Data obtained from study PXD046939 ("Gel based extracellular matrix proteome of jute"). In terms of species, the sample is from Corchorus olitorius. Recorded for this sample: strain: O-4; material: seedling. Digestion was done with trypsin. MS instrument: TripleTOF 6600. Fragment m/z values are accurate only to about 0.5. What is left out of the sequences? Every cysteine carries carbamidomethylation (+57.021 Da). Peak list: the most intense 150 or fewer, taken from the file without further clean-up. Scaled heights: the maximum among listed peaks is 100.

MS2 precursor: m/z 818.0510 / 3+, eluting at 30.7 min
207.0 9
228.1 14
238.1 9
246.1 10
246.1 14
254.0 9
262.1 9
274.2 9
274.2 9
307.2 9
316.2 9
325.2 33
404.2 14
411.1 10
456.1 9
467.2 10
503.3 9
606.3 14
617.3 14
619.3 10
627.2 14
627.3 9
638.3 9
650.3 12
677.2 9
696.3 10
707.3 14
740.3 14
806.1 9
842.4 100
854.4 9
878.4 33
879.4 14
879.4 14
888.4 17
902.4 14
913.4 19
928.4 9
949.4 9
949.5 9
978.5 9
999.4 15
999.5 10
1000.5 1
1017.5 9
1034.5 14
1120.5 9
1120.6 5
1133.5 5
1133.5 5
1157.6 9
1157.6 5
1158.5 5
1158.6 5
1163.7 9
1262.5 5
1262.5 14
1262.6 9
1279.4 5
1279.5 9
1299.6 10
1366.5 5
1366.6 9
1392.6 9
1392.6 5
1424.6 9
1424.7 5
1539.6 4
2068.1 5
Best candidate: KYGQDATNVGDEGGFAPNIQENK, 85%
Mods: none | Monoisotopic mass: 2451.1302 Da | Precursor error: +0.4 ppm | Cleavages seen: 7 of 22 | Precursor neutral mass: 2451.131 Da
Ions assigned: y7 842.4, b8 878.4, y8 913.4, b10 1034.5, b8 M+1 879.4, b18-H2O^2 902.4, b2-H2O 274.2, y5^2 316.2, b16^2 806.1, b17^2 854.4, a9 949.4, b10-NH3 1017.5, y11-NH3 1157.6, b14 1392.6, b15 1539.6